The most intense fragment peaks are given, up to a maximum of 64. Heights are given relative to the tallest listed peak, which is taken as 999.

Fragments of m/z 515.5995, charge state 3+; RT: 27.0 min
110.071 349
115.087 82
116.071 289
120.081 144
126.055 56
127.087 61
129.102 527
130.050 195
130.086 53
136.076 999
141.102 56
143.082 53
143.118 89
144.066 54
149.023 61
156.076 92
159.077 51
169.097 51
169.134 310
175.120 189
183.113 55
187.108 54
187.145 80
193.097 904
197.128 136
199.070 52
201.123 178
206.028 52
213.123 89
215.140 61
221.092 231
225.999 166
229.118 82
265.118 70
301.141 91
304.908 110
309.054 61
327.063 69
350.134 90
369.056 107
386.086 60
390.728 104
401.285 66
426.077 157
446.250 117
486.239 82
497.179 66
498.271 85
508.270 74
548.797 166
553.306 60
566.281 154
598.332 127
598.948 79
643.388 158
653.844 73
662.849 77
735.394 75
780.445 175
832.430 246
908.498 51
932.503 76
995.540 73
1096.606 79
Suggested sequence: GYEVTSQHQNILR, almost certain
Mods: none | Chemical formula: C66H105N21O22 | Calculated mass: 1543.7743 Da | Matched intensity: 48% | Source protein: Pupal cuticle protein C1B (HERILL_LOCUS10926, A0A7R8YWC9) | Taxon: Hermetia illucens | Observed mass: 1543.777 Da | Order not shown by the fragments: G1-Y2, Q9-N10
Fragment annotation:
Imm-H 110.071
Imm-Y 136.076
y1 175.120
VT-18 internal 183.113
a2 193.097
VT internal 201.123
b2 221.092
EV internal 229.118
b3 350.134
y6^2+ 390.728
y3 401.285
y7-17^2+ 446.250
y8^2+ 498.271
y9^2+ 548.797
y10^2+ 598.332
y5 643.388
y11-18^2+ 653.844
y11^2+ 662.849
y6 780.445
y7 908.498
y8 995.540

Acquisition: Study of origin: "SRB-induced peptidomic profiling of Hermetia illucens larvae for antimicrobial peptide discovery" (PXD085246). Derived from Hermetia illucens. A protease was not used on the sample before the peptides were measured. The instrument in this experiment was Q Exactive HF-X; ions were fragmented by HCD.